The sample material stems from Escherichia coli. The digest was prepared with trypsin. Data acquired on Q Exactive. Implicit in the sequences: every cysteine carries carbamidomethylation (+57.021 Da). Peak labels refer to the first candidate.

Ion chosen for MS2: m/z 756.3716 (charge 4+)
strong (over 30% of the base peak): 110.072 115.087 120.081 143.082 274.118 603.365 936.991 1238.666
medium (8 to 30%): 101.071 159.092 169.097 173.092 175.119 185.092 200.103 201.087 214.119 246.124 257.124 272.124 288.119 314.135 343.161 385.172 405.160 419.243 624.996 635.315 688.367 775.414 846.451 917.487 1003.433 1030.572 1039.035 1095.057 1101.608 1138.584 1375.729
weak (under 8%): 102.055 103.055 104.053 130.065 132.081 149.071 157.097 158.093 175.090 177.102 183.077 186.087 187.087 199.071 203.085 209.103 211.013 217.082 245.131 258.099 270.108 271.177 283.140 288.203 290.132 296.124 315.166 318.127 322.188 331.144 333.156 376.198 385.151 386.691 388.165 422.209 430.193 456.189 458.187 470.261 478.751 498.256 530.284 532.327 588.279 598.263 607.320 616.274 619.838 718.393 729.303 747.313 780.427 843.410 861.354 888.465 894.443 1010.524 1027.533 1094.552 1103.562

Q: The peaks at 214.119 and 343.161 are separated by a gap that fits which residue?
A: The distance between the peaks is 129.042, which fits the residue mass of glutamate (E), 129.043.

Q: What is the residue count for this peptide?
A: The peptide has 29 residues.

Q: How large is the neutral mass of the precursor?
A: The neutral mass is 3021.457 Da, from (m/z − 1.00728) × 4.

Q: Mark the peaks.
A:
- y1, 175.119
- y2, 288.203
- y3, 419.243
- y4, 532.327
- y5, 603.365
- y6, 718.393
- y7, 775.414
- y8, 846.451
- y9, 917.487
- y10, 1030.572
- y11, 1101.608
- y12, 1238.666
- y12++, 619.838
- y13, 1375.729
- y13++, 688.367
- y15++, 780.427
- y17++, 888.465
- y18++, 936.991
- y18+++, 624.996
- y19++, 1010.524
- y20++, 1039.035
- y22++, 1138.584
- b2, 143.082
- b3, 214.119
- b4, 343.161
- b5, 430.193
- b6, 616.274
- b7, 747.313
- b10, 1003.433
- y1-NH3, 158.093
- y2-NH3, 271.177
- y21-NH3++, 1094.552
- b6-H2O, 598.263
- b7-H2O, 729.303
- a2, 115.087
- a4, 315.166
- a6, 588.279
- int(PS-CO), 157.097
- int(AE-CO), 173.092
- int(MA-CO), 175.090
- int(AE-H2O), 183.077
- int(PS), 185.092
- int(QG), 186.087
- int(ES-H2O), 199.071
- int(AQ), 200.103
- int(AE), 201.087
- int(MA), 203.085
- int(HA), 209.103
- int(ES), 217.082
- int(LM), 245.131
- int(SW-CO), 246.124
- int(AQG), 257.124
- int(AES-H2O), 270.108
- int(AAE), 272.124
- int(SW), 274.118
- int(AES), 288.119
- int(WM-CO), 290.132
- int(PSE-H2O), 296.124
- int(PSE), 314.135
- int(WM), 318.127
- int(AIH), 322.188
- int(MAQ), 331.144
- int(QGF), 333.156
- int(PSEA), 385.172
- int(MAQG), 388.165
- int(SWM), 405.160
- int(PSEAI), 498.256
- int(PSEAIH), 635.315
- immonium Q, 101.071
- immonium E, 102.055
- immonium M, 104.053
- immonium H, 110.072
- immonium F, 120.081
- immonium W, 159.092
- y21-NH3++ iso1, 1095.057

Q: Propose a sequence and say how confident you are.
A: AAAESWMAQGFPSEAIHHALAAGDALMLR, probability 0.99

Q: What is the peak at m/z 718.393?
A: The peak at m/z 718.393 is the ion y6, which here means the last 6 residues (DALMLR), charge 1+.